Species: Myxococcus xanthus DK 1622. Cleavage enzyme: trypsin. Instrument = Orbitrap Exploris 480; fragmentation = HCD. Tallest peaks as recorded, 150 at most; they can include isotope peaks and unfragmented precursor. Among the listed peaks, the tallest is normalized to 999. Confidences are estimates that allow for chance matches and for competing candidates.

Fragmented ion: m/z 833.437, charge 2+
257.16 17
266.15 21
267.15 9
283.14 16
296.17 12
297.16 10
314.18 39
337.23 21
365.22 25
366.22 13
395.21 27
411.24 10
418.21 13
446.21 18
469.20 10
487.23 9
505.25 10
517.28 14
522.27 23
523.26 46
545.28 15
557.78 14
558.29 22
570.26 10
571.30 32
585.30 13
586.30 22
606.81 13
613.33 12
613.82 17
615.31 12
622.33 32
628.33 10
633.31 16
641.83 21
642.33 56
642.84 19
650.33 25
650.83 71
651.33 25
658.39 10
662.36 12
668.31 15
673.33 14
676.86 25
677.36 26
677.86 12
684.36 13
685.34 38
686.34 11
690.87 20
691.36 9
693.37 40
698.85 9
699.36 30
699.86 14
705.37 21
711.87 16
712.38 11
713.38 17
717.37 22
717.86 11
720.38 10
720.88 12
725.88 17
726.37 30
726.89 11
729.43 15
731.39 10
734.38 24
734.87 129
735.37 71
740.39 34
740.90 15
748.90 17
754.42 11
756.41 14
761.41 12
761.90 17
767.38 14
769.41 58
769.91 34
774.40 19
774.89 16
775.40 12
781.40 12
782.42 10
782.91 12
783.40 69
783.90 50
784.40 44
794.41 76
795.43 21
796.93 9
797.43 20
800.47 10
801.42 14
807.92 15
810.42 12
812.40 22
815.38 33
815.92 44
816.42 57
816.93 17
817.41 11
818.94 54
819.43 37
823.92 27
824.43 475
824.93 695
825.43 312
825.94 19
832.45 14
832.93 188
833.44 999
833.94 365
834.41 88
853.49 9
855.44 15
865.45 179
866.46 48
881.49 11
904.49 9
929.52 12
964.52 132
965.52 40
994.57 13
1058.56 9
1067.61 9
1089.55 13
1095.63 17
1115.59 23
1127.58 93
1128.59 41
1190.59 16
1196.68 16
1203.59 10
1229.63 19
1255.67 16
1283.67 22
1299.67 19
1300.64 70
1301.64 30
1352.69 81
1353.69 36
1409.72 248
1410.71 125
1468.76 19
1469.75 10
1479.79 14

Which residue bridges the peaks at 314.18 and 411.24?
Observed 97.06, residue mass 97.05, matched to proline (P).

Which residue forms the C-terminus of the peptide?
R = arginine.

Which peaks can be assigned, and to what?
mz,ion
833.44,p^2
824.93,p-NH3^2
824.43,p-H2O^2
833.94,p^2 M+1
825.43,p-NH3^2 M+1
1409.72,y13
865.45,y8
964.52,y9
1410.71,y13 M+1
1127.58,y10
1352.69,y12
794.41,y7
783.40,b7-H2O
769.41,y14^2
866.46,y8 M+1
523.26,y4
1128.59,y10 M+1
965.52,y9 M+1
693.37,y6
314.18,b3
685.34,b6-NH3
1353.69,y12 M+1
769.91,y14^2 M+1
622.33,y5
395.21,y3
677.36,y12^2 M+1
676.86,y12^2
522.27,b5-NH3
705.37,y13^2
446.21,int GPQY
257.16,b2
283.14,int GPQ
855.44,b8-NH3
801.42,b7
684.36,b6-H2O
677.86,y12^2 M+2
296.17,b3-H2O
686.34,b6-NH3 M+1
411.24,b4
297.16,b3-NH3
628.33,y11^2

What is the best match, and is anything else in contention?
QKGPQYVATAVQGYR 0.99

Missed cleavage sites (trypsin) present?
The enzyme failed to cut after K2, giving a count of 1.

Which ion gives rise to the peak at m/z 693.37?
The identity of the m/z 693.37 peak is y6: the last 6 residues (AVQGYR), charge 1+.

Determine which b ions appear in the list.
b2, b3, b4 and b7.

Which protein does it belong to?
Peptidase, U32 family (MXAN_5839, Q1D047), residues 249 to 263.